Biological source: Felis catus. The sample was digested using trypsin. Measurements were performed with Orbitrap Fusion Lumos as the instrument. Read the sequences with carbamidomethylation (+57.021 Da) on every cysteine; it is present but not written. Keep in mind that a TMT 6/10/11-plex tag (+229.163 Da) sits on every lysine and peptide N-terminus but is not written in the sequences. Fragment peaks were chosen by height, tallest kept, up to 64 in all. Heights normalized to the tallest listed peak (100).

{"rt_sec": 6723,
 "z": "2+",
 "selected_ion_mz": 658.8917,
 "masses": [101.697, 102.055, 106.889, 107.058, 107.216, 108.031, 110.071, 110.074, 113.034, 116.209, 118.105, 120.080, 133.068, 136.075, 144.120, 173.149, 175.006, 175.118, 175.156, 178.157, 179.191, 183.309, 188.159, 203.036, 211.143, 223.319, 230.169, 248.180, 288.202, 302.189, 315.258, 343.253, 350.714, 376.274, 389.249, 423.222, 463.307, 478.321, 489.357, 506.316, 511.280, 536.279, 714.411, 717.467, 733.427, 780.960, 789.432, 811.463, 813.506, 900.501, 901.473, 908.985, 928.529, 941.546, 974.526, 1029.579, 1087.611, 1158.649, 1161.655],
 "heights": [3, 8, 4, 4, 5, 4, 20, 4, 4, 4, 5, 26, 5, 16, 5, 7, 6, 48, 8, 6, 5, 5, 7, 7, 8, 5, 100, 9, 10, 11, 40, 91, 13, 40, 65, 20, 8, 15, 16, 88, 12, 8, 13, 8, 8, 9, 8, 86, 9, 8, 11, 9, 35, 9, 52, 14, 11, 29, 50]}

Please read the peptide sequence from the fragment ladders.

The 2+ precursor at m/z 658.8917 corresponds to a neutral mass of 1315.769 Da.

Here is the y series, read from the C-terminus and starting from water plus a proton (19.018):
y1 175.118: +156.100 = R
y2 288.202: +113.084 = L/I
y3 389.249: +101.047 = T
y 714.411: +325.162 = a gap, not read here
y 811.463: +97.052 = P
y 974.526: +163.063 = Y
Gap from the last y ion to MH+: 342.25 = L/I with the terminal +229.16

The b ions, taken from the N-terminus, build up from a proton (1.007):
b1 343.253: +342.246 = L/I with the terminal +229.16
b2 506.316: +163.063 = Y
b 813.506: +307.190 = a gap, not read here
b 928.529: +115.023 = D
b 1029.579: +101.050 = T
The whole peptide (MH+ - H2O) lies 269.19 above the last b ion, matching a gap (could be L/I + R, in either order)

b 813.506 plus y 714.411 differs from the neutral mass plus two protons by 210.13 = a gap (could be L/I + P, in either order)

Combined: LYP[210.13 Da]DTLR. These steps give only the mass of each gap. Leu and Ile weigh the same, so both are written L.

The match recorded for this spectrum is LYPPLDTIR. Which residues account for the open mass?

210.13 Da is PL, whose residues add up to 210.137.
Whole peptide: calculated 1315.770 Da, measured 1315.769.

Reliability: very high
Assigned peaks:
mz,ion
175.12,y1
288.20,y2
389.25,y3
714.41,y6
811.46,y7
974.53,y8
343.25,b1
506.32,b2
813.51,b5
928.53,b6
1029.58,b7
315.26,a1
478.32,a2
211.14,int. PL
423.22,int. PPLD
136.08,Y immonium
230.17,cleaved tag